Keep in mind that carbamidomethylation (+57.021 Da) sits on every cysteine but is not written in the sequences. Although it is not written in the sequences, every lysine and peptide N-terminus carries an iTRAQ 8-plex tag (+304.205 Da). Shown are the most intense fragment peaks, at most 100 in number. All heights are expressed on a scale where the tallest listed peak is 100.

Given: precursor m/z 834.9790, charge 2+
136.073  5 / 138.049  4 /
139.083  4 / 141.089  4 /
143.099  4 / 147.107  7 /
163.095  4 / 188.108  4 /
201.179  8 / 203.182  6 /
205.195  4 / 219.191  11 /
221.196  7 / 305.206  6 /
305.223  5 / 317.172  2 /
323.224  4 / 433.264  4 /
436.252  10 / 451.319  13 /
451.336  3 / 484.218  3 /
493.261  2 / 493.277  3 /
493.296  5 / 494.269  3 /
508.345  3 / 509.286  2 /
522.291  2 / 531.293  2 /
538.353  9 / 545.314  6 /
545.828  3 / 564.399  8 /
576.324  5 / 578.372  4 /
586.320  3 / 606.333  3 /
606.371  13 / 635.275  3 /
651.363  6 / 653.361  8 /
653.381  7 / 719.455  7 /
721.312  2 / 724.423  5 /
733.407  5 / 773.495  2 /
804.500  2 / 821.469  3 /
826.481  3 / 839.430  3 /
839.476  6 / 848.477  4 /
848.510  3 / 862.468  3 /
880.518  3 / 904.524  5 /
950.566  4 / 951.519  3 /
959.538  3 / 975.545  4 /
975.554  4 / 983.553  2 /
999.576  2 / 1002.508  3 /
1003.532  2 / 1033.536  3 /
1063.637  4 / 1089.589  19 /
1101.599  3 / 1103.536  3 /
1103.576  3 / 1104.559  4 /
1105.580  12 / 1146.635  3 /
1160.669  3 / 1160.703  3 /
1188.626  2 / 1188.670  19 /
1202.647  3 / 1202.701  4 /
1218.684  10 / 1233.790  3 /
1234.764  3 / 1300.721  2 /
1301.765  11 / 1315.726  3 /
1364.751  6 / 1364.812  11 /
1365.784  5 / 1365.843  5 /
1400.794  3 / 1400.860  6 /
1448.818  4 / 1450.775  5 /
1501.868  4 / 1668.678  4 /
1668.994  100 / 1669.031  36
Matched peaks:
| m/z | ion |
|---|---|
| 436.252 | b1 |
| 451.319 | y1 |
| 493.277 | b2 |
| 564.399 | y2 |
| 578.372 | a3 |
| 719.455 | b4 |
| 826.481 | p-NH3^2+ |
| 848.477 | b5 |
| 1063.637 | y6 |
| 1105.580 | b7 |
| 1218.684 | b8 |
| 1668.994 | p |
Call: MGIIEQELK (confidence 0.90)
Molecular formula: C60[13C]14H129N17[15N]2O21S
Calculated monoisotopic mass: 1667.9742 Da
Precursor mass error: -18.4 ppm
Protein match: 40S ribosomal protein (Ahy_A10g047548, A0A444X8I3)
Position in protein: 111-119

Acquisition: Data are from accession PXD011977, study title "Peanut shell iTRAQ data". The sample under study is from Arachis hypogaea. For digestion, trypsin was used. Instrument used: TripleTOF 5600.